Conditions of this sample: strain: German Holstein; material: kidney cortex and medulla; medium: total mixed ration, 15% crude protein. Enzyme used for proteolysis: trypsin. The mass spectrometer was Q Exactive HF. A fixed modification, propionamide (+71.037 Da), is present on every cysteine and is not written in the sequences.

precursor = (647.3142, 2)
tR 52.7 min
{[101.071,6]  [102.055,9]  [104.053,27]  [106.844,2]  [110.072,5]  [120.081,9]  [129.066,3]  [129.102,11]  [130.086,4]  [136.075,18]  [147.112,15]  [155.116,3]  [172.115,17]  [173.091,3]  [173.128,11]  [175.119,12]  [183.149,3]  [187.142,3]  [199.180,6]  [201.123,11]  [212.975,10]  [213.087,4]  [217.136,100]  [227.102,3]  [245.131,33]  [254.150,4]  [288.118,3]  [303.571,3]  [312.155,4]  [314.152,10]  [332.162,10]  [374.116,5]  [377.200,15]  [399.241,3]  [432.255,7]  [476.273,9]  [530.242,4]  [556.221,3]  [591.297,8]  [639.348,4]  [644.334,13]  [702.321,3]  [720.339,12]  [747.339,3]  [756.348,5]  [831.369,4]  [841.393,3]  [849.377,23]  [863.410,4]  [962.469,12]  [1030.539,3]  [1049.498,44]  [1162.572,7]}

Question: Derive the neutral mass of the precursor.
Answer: The value is 1292.614 Da, the product of (m/z − 1.00728) and 2.

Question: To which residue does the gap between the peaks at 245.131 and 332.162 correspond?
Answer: The gap is 87.031, which matches serine (S), residue mass 87.032.

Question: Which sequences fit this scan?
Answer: MLSLEEDVTEK (confidence 99%)

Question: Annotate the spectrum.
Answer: y(1) (147.112); y(3) (377.200); y(4) (476.273); y(5) (591.297); y(6) (720.339); y(7) (849.377); y(8) (962.469); y(9) (1049.498); y(10) (1162.572); b(2) (245.131); b(3) (332.162); y(1)-18 (129.102); y(1)-17 (130.086); y(6)-18 (702.321); y(7)-18 (831.369); b(3)-18 (314.152); a(2) (217.136); int. LS-28 (173.128); int. LS (201.123); int. EED (374.116); imm. E (102.055); imm. M (104.053)

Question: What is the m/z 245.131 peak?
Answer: The identity of the m/z 245.131 peak is b(2): the first 2 residues (ML), charge 1+.

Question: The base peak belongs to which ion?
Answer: It is a(2) at m/z 217.136: the first 2 residues (ML), charge 1+, minus CO.